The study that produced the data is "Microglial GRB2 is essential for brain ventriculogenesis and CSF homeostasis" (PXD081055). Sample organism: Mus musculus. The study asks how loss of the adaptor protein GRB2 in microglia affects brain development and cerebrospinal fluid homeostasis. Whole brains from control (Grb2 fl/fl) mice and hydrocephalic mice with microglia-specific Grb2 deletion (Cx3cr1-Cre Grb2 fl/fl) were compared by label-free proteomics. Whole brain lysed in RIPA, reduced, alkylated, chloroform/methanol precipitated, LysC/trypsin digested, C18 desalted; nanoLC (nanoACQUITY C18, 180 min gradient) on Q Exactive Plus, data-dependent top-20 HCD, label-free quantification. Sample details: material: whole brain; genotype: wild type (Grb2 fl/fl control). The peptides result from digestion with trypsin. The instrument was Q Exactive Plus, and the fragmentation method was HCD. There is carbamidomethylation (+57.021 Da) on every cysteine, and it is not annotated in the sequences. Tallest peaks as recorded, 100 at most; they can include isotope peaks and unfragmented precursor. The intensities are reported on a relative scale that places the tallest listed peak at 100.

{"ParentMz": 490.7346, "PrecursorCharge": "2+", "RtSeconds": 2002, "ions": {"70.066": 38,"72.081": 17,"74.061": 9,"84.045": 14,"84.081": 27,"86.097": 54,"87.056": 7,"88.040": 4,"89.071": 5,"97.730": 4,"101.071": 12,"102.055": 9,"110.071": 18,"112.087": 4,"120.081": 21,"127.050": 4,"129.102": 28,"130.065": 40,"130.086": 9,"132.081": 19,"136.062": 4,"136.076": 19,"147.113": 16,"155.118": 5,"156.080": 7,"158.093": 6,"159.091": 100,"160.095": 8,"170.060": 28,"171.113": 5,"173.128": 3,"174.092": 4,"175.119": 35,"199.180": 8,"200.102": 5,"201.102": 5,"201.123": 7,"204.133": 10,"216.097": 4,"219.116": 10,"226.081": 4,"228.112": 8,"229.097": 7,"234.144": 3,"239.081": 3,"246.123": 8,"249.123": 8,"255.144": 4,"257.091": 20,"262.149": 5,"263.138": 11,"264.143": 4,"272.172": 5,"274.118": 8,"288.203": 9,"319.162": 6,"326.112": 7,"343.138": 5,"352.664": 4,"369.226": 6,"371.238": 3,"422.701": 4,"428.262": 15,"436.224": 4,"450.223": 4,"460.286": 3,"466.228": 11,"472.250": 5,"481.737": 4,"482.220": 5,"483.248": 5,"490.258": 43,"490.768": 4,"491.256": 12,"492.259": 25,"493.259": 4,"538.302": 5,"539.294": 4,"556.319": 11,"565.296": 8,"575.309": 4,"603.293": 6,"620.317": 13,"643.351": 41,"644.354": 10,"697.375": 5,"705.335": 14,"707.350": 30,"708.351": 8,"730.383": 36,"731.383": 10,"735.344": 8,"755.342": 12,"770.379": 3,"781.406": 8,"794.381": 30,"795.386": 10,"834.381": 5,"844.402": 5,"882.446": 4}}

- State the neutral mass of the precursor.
  Neutral mass: 979.455 Da; formula: (m/z − 1.00728) × 2.

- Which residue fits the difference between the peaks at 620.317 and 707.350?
  Subtraction gives 87.033, which matches the residue mass of serine (S) (87.032).

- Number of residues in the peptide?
  8 residues.

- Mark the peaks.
  175.119 = y1 +R, 288.203 = y2 +L, 620.317 = y5 +QGM[Oxidation], 707.350 = y6 +S, 794.381 = y7 +S, 274.118 = b2 +WS, 158.093 = y1-NH3, 371.238 = y3-CH4SO, 428.262 = y4-CH4SO, 556.319 = y5-CH4SO, 603.293 = y5-NH3, 643.351 = y6-CH4SO, 730.383 = y7-CH4SO, 343.138 = b3-H2O, 246.123 = a2, 482.220 = precursor-NH3(2+), 84.045 = imm. Q-NH3, 86.097 = imm. L/I, 101.071 = imm. Q, 112.087 = imm. R-NH3, 159.091 = imm. W, 160.095 = imm. W 13C, 644.354 = y6-CH4SO 13C, 708.351 = y6 13C, 731.383 = y7-CH4SO 13C, 795.386 = y7 13C

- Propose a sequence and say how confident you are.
  WSSQGM[Oxidation]LR
Confidence: 99%